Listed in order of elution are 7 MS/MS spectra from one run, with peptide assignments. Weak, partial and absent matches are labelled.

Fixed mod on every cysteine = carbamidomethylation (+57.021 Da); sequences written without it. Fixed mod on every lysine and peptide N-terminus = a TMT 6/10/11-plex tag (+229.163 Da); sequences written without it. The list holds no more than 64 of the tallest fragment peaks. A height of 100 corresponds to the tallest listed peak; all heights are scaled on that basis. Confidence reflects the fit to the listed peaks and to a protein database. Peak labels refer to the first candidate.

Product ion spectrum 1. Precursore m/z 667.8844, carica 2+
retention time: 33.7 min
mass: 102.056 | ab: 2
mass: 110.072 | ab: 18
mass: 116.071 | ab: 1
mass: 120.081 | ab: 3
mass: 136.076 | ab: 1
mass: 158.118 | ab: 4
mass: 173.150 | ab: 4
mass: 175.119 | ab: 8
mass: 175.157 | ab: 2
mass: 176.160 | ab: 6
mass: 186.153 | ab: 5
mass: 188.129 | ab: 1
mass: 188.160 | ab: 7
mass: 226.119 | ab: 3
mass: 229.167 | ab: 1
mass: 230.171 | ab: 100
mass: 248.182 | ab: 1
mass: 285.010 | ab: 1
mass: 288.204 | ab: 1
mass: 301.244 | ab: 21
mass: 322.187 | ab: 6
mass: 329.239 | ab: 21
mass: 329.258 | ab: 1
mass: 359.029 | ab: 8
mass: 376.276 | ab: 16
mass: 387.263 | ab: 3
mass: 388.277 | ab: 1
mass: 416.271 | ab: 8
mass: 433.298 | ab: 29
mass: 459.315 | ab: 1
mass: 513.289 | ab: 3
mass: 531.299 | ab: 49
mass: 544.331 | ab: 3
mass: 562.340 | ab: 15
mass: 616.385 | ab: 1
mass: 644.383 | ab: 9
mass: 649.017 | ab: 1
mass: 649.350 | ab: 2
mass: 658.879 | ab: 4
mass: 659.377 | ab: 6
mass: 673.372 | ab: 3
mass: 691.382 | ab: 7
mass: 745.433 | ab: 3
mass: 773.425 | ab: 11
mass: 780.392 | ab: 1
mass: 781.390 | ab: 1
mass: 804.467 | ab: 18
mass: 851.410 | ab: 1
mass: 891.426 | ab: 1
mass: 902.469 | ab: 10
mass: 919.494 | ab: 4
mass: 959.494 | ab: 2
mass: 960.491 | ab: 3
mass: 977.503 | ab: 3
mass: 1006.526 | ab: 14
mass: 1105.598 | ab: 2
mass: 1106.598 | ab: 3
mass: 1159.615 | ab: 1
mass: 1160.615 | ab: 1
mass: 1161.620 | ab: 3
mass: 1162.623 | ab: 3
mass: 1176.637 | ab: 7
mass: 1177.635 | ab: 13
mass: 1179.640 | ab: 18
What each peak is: 102.056: E immonium | 230.171: whole tag | 301.244: a1 | 329.239: b1 | 376.276: y1 | 388.277: a2 | 416.271: b2 | 433.298: y2 | 513.289: b3-H2O | 531.299: b3 | 544.331: y3-H2O | 562.340: y3 | 616.385: a4 | 644.383: b4 | 658.879: precursor-H2O++ | 659.377: precursor-H2O++ isotope | 673.372: y4-H2O | 691.382: y4 | 745.433: a5 | 773.425: b5 | 804.467: y5 | 902.469: b6 | 919.494: y6 | 959.494: b7 | 960.491: b7 isotope | 1006.526: y7
Possible peptides:
1. VSN(deam)LEEGK (prob. 99%)

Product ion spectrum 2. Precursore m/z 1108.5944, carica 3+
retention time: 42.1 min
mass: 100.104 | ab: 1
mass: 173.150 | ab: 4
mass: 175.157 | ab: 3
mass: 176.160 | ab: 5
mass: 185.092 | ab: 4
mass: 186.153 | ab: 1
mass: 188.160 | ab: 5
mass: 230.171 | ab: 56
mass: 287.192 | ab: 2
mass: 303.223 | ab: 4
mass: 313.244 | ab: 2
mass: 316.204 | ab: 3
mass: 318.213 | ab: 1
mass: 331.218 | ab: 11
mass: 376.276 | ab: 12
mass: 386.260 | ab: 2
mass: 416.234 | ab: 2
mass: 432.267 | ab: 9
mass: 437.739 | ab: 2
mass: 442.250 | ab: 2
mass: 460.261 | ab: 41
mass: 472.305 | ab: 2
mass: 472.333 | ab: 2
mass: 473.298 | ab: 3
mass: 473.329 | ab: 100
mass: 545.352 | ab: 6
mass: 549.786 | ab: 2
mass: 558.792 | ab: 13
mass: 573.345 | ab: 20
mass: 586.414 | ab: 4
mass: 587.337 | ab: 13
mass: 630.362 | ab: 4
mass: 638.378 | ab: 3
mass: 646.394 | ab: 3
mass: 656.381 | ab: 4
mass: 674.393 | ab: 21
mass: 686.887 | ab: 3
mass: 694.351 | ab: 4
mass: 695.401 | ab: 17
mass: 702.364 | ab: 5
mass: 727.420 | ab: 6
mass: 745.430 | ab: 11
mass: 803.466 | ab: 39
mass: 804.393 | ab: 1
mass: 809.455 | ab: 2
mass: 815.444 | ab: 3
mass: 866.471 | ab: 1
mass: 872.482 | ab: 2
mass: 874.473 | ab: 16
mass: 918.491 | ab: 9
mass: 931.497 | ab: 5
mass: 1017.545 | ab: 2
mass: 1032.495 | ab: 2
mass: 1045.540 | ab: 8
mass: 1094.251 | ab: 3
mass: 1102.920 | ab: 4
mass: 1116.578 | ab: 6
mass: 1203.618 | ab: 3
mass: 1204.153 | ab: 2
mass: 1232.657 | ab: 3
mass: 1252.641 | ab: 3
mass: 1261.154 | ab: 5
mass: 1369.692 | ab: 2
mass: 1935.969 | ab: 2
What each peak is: 230.171: whole tag | 303.223: a1 | 331.218: b1 | 376.276: y1 | 432.267: a2 | 442.250: b2-H2O | 460.261: b2 | 472.305: internal NK | 473.329: y2 | 545.352: a3 | 573.345: b3 | 586.414: y3 | 587.337: internal DNK | 638.378: y7++ | 646.394: a4 | 656.381: b4-H2O | 674.393: b4 | 686.887: y8-NH3++ | 695.401: y8++ | 702.364: internal DNKN(deam) | 727.420: b5-H2O | 745.430: b5 | 803.466: y5 | 809.455: y10++ | 874.473: b6 | 918.491: y6 | 931.497: b7 | 1017.545: a8 | 1045.540: b8 | 1102.920: precursor-NH3+++ | 1116.578: b9 | 1252.641: b20-NH3++ | 1261.154: b20++ | 1369.692: b22++
Possible peptides:
1. TEITAEGNASTTTTVIDNKN(deam)GCIPK (prob. 99%)

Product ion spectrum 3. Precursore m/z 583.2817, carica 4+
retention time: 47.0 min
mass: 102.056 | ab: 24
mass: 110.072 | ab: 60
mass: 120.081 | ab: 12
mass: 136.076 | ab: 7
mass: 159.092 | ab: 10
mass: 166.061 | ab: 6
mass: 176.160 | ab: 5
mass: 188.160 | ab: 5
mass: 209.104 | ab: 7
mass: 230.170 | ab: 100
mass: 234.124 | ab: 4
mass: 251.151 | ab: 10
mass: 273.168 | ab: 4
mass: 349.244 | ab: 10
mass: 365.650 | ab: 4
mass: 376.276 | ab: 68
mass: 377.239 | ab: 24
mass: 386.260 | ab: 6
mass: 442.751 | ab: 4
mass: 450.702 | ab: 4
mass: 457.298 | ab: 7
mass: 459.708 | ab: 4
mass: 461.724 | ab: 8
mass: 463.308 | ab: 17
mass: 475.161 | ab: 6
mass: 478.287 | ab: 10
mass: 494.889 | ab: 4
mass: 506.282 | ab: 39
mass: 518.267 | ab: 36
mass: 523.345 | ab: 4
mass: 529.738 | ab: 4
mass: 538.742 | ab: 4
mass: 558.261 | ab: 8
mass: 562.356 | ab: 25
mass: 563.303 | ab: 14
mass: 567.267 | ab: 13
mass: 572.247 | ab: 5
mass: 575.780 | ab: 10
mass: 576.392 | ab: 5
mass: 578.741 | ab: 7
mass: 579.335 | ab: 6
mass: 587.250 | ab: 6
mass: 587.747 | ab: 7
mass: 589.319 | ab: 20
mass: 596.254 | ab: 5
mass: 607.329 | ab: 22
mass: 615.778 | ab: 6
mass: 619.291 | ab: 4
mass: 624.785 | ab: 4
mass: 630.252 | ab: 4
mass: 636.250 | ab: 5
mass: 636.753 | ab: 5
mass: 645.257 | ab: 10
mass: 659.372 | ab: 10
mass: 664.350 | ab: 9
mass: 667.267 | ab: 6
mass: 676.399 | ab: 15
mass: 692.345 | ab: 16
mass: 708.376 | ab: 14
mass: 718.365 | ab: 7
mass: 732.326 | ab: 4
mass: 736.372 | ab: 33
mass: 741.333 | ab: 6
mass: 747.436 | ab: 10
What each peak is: 102.056: E immonium | 110.072: H immonium | 120.081: F immonium | 159.092: W immonium | 209.104: internal HA | 230.170: whole tag | 251.151: internal IH | 273.168: y2-NH3++ | 349.244: a1 | 376.276: y1 | 377.239: b1 | 442.751: y5++ | 475.161: internal D(ca)IHA | 478.287: a2 | 506.282: b2 | 562.356: y2 | 567.267: y7-NH3++ | 575.780: y7++ | 579.335: a3 | 589.319: b3-H2O | 607.329: b3 | 624.785: y8-NH3++ | 659.372: y3-NH3 | 676.399: y3 | 708.376: a4 | 718.365: b4-H2O | 732.326: y10-H2O++ | 736.372: b4 | 741.333: y10++ | 747.436: y4
Possible peptides:
1. FETEISEDDIHANWK plus a calcium ion in place of two protons (+37.947 Da), site not determined (prob. 90%)

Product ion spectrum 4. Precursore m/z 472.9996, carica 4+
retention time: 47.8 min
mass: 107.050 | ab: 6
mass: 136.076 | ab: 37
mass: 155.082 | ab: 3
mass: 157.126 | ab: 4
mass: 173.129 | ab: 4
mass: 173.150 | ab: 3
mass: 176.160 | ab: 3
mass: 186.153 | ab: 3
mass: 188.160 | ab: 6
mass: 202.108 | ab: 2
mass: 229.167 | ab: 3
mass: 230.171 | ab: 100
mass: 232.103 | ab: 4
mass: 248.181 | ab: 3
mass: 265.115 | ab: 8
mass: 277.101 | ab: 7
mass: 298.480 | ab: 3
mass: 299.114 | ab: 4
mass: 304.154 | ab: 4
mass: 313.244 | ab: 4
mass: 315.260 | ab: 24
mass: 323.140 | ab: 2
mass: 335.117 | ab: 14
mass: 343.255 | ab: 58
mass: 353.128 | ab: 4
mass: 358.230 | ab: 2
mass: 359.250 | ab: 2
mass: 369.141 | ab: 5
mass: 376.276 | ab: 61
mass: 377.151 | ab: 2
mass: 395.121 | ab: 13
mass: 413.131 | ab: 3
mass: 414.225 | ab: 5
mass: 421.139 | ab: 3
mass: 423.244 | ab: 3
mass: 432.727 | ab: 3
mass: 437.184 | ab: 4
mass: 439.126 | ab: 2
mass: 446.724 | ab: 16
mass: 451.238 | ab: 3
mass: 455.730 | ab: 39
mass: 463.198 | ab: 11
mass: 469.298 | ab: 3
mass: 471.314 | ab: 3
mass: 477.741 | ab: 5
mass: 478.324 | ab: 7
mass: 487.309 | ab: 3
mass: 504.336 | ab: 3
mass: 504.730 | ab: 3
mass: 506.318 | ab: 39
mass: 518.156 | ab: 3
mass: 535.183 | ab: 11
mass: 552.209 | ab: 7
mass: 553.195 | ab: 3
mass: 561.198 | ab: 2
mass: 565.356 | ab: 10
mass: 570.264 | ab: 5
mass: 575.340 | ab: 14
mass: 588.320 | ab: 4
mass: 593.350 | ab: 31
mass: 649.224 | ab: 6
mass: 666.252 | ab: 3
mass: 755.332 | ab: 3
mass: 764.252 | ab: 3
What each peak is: 136.076: Y immonium | 230.171: whole tag | 315.260: a1 | 343.255: b1 | 359.250: y1-NH3 | 376.276: y1 | 477.741: y6++ | 478.324: a2 | 506.318: b2 | 565.356: a3 | 575.340: b3-H2O | 593.350: b3
Possible peptides:
1. LYSLNDPTLNDK plus a calcium ion in place of two protons (+37.947 Da), site not determined (prob. 40%)
2. anything else (prob. 60%)

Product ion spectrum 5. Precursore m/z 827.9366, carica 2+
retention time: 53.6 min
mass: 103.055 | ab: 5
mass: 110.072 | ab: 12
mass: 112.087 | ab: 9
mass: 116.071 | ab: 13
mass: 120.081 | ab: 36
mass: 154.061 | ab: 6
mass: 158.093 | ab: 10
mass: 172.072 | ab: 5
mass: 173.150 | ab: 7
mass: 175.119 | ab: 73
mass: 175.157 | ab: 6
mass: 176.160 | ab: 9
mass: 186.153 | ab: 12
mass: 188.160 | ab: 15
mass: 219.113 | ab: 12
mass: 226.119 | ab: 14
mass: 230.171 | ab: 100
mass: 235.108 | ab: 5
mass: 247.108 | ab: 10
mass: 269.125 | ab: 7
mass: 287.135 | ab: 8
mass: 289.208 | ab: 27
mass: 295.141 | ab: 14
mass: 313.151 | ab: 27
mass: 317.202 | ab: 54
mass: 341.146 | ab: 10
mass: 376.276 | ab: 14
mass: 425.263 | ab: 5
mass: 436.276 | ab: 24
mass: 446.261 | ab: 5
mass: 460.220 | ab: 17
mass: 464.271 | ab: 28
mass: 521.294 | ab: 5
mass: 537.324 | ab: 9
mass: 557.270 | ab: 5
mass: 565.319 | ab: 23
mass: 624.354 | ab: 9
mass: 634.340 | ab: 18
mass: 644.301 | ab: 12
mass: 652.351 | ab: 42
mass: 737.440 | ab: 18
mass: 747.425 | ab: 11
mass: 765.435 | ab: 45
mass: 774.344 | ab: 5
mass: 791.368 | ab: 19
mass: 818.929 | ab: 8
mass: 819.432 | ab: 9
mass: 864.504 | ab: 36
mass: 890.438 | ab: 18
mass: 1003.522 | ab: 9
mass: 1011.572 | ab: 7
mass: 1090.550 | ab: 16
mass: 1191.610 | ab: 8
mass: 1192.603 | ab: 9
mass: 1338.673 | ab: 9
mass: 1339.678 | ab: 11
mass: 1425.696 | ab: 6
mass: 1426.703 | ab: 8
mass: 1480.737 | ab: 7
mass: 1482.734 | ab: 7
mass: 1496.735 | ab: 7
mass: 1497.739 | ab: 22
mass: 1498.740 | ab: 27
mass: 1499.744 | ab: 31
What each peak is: 112.087: R-NH3 immonium | 120.081: F immonium | 158.093: y1-NH3 | 175.119: y1 | 230.171: whole tag | 235.108: internal FS | 287.135: y2-NH3 | 289.208: a1 | 317.202: b1 | 341.146: internal SN(-nh3)GV | 436.276: a2 | 446.261: b2-H2O | 464.271: b2 | 537.324: a3 | 557.270: y5 | 565.319: b3 | 624.354: a4 | 634.340: b4-H2O | 644.301: y6 | 652.351: b4 | 737.440: a5 | 747.425: b5-H2O | 765.435: b5 | 774.344: y7-NH3 | 791.368: y7 | 818.929: precursor-H2O++ | 819.432: precursor-H2O++ isotope | 864.504: b6 | 890.438: y8 | 1003.522: y9 | 1011.572: b7 | 1090.550: y10 | 1191.610: y11 | 1338.673: y12 | 1339.678: y12 isotope
Possible peptides:
1. SFTSLVFSN(-nh3)GVER (prob. 65%)
2. anything else (prob. 35%)

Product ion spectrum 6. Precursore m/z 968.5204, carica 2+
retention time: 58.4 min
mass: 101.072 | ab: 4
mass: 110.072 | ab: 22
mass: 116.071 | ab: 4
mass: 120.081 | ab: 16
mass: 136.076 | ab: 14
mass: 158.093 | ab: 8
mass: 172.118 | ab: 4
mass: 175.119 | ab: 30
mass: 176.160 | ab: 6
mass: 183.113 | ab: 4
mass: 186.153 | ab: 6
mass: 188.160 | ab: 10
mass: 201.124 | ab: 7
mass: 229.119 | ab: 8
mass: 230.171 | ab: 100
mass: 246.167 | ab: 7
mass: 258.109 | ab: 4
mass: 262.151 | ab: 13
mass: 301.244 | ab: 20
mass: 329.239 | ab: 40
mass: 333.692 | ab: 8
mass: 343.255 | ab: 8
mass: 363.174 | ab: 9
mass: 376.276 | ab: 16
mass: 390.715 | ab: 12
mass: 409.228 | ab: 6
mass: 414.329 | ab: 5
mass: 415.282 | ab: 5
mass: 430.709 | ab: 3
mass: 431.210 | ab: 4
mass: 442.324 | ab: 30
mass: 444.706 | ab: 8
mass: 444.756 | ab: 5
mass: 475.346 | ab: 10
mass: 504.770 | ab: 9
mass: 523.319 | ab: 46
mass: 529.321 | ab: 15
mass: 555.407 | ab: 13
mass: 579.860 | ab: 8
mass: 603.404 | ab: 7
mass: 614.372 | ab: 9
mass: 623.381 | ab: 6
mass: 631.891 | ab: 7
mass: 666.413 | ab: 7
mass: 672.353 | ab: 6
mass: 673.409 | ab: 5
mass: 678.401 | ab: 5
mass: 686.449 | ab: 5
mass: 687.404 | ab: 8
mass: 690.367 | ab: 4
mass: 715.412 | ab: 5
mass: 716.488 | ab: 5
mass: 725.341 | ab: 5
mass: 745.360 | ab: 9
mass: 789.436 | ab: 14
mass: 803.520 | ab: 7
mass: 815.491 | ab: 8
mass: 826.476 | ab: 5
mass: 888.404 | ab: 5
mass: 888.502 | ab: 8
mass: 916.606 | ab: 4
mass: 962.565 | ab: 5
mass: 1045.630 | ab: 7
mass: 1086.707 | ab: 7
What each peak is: 101.072: Q immonium | 120.081: F immonium | 158.093: y1-NH3 | 175.119: y1 | 230.171: whole tag | 301.244: a1 | 329.239: b1 | 414.329: a2 | 442.324: b2 | 555.407: b3 | 686.449: b4 | 745.360: y7 | 815.491: b5 | 962.565: b6
Possible peptides:
1. VLLMEFVEGGQVNDR at M+1 (prob. 99%)

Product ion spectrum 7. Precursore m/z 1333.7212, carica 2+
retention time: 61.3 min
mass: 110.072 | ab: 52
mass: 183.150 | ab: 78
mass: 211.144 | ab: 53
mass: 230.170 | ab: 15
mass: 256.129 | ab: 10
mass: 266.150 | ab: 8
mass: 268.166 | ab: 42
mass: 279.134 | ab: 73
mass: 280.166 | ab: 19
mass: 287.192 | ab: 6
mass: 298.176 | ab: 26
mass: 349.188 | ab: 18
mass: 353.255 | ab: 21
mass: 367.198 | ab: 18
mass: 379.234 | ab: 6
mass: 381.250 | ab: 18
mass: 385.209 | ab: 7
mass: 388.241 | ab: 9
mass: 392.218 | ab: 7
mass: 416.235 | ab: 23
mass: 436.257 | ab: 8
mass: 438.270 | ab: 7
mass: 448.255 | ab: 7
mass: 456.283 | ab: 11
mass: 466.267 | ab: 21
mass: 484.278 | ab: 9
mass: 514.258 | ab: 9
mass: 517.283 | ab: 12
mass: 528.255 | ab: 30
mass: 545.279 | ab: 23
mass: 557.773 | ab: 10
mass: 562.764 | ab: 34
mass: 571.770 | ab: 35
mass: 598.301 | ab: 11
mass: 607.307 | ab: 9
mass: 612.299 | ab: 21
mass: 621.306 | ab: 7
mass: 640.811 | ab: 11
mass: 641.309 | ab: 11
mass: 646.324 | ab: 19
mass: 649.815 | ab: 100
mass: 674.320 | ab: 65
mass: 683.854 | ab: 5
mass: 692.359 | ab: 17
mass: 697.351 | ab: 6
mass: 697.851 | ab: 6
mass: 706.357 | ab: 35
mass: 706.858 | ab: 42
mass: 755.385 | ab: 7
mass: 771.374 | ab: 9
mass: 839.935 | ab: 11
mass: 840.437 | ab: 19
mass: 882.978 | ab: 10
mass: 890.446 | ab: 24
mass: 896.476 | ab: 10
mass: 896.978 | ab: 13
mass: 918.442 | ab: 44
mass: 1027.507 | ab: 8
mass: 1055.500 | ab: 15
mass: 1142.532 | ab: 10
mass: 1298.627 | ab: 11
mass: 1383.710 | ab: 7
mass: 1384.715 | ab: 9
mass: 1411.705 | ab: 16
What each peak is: 110.072: H immonium | 230.170: whole tag | 268.166: internal GLP | 279.134: y2 | 280.166: internal PLS-H2O | 287.192: b1 | 298.176: internal PLS | 381.250: internal GLPI | 385.209: internal PLSS | 388.241: a2 | 392.218: y3 | 416.235: b2 | 484.278: internal PLSSV | 517.283: a3 | 545.279: b3 | 646.324: a4 | 674.320: b4 | 697.351: b11-H2O++ | 697.851: b11-H2O++ isotope | 706.357: b11++ | 706.858: b11++ isotope | 771.374: b5 | 839.935: b14++ | 840.437: b14++ isotope | 890.446: a6 | 896.476: b15++ | 896.978: b15++ isotope | 918.442: b6 | 1027.507: a7 | 1055.500: b7 | 1142.532: b8 | 1298.627: b10 | 1383.710: a11 | 1384.715: a11 isotope | 1411.705: b11
Possible peptides:
1. GEEEPFHSVGLPIGLPLSSVIPY (prob. 99%)

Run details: Source organism: Mus musculus. Conditions of this sample: strain: C57BL/6 background; material: tibialis anterior muscle; health: mixed: healthy and Duchenne muscular dystrophy models; time: 80 weeks of age; multiplexed genotypes: wild type, mdx, mdx52 (3 mice each); fraction: IEF fraction 28. The enzyme used for digestion was trypsin. The instrument in this experiment was Q Exactive; ions were fragmented by HCD.